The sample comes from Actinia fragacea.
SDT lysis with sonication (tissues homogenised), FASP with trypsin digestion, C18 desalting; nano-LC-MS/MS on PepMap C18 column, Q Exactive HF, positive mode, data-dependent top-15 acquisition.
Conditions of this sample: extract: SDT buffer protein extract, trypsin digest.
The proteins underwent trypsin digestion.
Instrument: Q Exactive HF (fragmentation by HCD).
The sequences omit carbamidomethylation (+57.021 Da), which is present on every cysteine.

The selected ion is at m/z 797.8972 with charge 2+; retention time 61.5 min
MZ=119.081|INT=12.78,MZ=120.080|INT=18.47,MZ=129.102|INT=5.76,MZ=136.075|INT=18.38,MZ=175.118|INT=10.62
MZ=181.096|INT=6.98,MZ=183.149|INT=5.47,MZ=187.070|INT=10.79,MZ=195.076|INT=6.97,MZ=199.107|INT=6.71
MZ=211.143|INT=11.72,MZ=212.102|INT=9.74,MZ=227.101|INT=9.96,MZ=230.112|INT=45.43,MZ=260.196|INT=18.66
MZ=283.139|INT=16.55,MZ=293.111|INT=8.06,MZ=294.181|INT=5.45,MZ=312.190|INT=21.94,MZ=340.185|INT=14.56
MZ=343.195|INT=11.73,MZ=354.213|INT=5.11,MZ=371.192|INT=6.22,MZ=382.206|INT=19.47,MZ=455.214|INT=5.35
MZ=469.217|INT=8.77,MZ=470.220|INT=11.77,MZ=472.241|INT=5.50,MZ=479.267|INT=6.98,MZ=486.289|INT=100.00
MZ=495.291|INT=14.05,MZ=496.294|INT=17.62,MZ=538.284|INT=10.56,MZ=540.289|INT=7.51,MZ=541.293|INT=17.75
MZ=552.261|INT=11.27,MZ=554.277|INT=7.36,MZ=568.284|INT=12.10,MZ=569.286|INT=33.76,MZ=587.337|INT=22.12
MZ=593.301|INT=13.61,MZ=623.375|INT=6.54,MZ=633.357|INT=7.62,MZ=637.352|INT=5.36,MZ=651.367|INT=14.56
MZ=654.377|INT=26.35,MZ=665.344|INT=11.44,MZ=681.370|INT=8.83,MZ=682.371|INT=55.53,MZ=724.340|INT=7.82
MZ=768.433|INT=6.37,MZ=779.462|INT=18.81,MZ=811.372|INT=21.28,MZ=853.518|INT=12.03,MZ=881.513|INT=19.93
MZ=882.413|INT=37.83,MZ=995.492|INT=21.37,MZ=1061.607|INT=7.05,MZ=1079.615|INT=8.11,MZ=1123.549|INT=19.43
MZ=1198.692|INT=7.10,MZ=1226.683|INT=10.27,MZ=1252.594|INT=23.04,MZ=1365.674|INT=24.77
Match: TQLEQLASMGFVDR
How sure: very high
Elemental formula: C68H111N19O23S
Calculated monoisotopic mass: 1593.7821 Da
Precursor error: -1.4 ppm
Cleavages seen: 9 of 13
From protein: Ubiquilin (LOC116300096, A0A6P8IDY6)
Location: 550-563
Measured neutral mass: 1593.780 Da
Ions assigned: 120.08 -> immonium F; 175.12 -> y1; 212.10 -> b2-H2O; 230.11 -> b2; 343.20 -> b3; 371.19 -> internal QLE; 455.21 -> b4-NH3; 472.24 -> b4; 593.30 -> y5; 724.34 -> y6; 811.37 -> y7; 882.41 -> y8; 995.49 -> y9; 1123.55 -> y10; 1252.59 -> y11; 1365.67 -> y12